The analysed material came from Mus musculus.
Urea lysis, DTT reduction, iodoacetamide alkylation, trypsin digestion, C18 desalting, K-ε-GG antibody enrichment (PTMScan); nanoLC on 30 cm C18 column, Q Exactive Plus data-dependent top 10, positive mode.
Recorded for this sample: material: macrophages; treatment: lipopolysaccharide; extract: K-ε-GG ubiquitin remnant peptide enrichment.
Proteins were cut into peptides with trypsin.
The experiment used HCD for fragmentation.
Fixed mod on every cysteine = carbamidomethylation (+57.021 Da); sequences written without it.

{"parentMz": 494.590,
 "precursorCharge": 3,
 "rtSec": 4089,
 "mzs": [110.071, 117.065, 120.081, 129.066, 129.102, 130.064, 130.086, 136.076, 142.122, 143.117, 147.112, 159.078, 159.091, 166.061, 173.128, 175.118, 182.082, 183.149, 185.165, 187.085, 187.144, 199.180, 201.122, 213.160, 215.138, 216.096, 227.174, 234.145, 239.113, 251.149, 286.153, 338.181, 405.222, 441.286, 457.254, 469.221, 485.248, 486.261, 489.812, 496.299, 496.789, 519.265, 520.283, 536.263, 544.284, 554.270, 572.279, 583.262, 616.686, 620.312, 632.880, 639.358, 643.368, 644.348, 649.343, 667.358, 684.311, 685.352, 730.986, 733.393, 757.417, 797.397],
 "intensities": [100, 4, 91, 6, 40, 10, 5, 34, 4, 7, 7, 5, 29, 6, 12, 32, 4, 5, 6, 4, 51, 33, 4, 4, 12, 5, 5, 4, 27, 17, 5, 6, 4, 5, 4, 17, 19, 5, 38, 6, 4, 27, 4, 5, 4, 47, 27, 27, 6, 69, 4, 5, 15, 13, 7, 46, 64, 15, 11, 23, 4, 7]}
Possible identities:
1) HTVFSIITNFM[Oxidation]R: almost certain, 99%
Modified residues: oxidation on M11
Calculated monoisotopic mass: 1480.7497 Da
Share of listed intensity explained: 68%
Cleavages seen: 9 of 11
Measured neutral mass: 1480.748 Da
Order not fixed by the main ion series: H1-T2, F10-M11
Fragment matches: 110.071 is immonium H; 120.081 is immonium F; 173.128 is int(TV-CO); 175.118 is y1; 187.144 is int(IT-CO); 199.180 is int(II-CO); 201.122 is int(TV); 215.138 is int(IT); 216.096 is int(TN); 227.174 is int(II); 239.113 is b2; 338.181 is b3; 405.222 is y3-CH4SO; 457.254 is a4; 469.221 is y3; 485.248 is b4; 519.265 is y4-CH4SO; 544.284 is a5; 554.270 is b5-H2O; 572.279 is b5; 583.262 is y4; 620.312 is y5-CH4SO; 667.358 is b6-H2O; 684.311 is y5; 733.393 is y6-CH4SO; 797.397 is y6